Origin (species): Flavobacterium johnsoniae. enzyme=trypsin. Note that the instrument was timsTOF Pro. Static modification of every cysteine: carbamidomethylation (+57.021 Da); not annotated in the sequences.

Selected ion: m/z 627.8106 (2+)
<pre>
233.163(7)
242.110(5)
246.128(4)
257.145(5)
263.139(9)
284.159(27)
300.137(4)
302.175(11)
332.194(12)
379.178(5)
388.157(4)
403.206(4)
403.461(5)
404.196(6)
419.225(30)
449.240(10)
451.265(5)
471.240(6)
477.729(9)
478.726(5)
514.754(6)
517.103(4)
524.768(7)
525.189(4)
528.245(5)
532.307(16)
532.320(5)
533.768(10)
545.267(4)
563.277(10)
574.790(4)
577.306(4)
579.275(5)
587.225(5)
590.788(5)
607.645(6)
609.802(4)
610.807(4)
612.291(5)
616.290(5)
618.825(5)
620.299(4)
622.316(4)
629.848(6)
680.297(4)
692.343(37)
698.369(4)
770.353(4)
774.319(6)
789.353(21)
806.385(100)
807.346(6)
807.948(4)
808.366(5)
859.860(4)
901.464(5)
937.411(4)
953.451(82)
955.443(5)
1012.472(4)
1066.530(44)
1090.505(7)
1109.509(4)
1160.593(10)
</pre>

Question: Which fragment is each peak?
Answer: {"806.385": "y7", "953.451": "y8", "1066.530": "y9", "692.343": "y6", "419.225": "y4", "284.159": "b3-H2O", "789.353": "y7-NH3", "532.307": "y5", "332.194": "y3", "302.175": "b3", "449.240": "b4", "533.768": "y9 2+", "563.277": "b5", "524.768": "y9-H2O 2+", "1090.505": "b10-H2O", "545.267": "b5-H2O"}

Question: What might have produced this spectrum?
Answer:
1. STLFNCLSNAK, probability 0.99

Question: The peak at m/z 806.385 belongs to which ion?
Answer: For m/z 806.385, the assignment is y7: the last 7 residues (NCLSNAK), charge 1+.

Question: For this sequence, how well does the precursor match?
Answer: The computed m/z is 627.8110; the error is therefore -0.6 ppm.

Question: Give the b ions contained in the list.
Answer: b3, b4 and b5.